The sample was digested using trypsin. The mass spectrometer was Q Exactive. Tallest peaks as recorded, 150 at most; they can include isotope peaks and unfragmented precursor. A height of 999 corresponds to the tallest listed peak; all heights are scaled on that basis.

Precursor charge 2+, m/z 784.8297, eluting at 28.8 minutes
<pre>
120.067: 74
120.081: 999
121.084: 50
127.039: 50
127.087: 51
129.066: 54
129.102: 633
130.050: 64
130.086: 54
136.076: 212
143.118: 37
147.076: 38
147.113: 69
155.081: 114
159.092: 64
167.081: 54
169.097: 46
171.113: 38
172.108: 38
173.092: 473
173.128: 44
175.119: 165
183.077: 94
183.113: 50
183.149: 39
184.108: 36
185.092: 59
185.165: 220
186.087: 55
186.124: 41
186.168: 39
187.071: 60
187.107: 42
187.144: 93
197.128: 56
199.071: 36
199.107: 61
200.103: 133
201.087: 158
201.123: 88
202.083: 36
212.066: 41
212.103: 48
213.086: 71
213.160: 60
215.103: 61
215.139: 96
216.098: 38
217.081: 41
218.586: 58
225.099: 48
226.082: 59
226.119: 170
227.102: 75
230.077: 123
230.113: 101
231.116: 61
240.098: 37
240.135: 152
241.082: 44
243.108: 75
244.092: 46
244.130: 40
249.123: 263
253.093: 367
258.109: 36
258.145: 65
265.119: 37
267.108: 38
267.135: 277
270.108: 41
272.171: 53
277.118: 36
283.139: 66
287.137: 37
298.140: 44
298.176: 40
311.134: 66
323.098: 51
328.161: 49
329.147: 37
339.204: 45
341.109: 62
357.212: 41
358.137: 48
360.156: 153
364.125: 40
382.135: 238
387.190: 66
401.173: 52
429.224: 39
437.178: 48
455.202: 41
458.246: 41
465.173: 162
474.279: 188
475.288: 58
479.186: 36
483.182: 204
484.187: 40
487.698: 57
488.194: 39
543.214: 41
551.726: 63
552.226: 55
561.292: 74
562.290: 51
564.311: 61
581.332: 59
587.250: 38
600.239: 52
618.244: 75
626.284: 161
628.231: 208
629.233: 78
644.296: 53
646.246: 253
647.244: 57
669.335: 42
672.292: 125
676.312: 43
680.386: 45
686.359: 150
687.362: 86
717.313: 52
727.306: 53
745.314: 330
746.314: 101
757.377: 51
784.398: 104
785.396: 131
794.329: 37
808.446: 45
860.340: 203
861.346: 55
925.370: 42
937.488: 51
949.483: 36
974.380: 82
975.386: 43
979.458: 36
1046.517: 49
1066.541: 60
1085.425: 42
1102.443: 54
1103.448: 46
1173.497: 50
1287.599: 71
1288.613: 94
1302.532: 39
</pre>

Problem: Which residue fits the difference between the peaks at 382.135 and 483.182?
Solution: Taking the difference yields 101.047, in agreement with threonine (T), residue mass 101.048.

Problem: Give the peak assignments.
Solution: 120.067 = y1 | 120.081 = imm F | 121.084 = imm F+i | 136.076 = imm Y | 225.099 = a2 | 249.123 = y2-18 | 253.093 = b2 | 267.135 = y2 | 329.147 = internal VDN | 358.137 = internal DNQ | 364.125 = b3-18 | 382.135 = b3 | 465.173 = b4-18 | 479.186 = b8-17^2 | 483.182 = b4 | 484.187 = b4+i | 487.698 = b8^2 | 543.214 = b9-17^2 | 551.726 = b9^2 | 552.226 = b9^2+i | 587.250 = b10^2 | 628.231 = b5-18 | 629.233 = b5-18+i | 646.246 = b5 | 647.244 = b5+i | 727.306 = y12^2 | 745.314 = b6 | 746.314 = b6+i | 860.340 = b7 | 861.346 = b7+i | 974.380 = b8 | 975.386 = b8+i | 1085.425 = b9-17 | 1102.443 = b9 | 1103.448 = b9+i | 1302.532 = b11

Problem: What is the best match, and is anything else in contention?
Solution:
1. DHETYVDNQAEFT: 99%

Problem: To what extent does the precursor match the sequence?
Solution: Referenced to the computed m/z of 784.8286, the error is +1.4 ppm.

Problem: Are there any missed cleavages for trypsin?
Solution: No missed sites.

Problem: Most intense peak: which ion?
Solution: At m/z 120.081: imm F, corresponding to the immonium ion of phenylalanine.